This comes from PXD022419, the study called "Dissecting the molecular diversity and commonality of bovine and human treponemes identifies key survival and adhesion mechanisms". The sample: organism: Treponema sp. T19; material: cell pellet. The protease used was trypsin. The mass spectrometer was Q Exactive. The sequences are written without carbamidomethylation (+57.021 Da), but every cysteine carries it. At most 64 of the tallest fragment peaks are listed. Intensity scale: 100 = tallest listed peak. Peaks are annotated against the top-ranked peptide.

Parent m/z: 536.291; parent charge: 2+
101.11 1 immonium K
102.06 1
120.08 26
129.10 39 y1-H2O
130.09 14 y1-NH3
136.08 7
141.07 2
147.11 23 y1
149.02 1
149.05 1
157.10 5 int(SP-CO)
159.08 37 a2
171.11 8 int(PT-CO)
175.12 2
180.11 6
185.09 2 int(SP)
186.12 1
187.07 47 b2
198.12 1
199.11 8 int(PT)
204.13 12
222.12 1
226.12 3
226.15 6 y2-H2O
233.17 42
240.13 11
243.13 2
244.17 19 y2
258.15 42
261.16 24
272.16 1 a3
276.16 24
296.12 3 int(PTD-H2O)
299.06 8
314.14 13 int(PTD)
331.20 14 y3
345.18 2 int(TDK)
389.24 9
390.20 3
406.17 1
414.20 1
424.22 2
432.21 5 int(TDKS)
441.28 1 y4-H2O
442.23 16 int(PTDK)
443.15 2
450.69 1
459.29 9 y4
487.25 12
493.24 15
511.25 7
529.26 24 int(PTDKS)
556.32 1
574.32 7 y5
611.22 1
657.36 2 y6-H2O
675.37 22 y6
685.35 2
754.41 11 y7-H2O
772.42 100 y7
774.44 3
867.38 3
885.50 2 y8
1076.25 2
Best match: DALPTDKSPK, probability 99%
Elemental formula: C46H78N12O17; Monoisotopic mass: 1070.5608 Da; Matched intensity: 61%; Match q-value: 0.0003; Protein: Phosphoenolpyruvate carboxykinase [GTP] (pckG, A0AA87NJW4); Protein positions: 368-377; Stretches of unproven order: D1-A2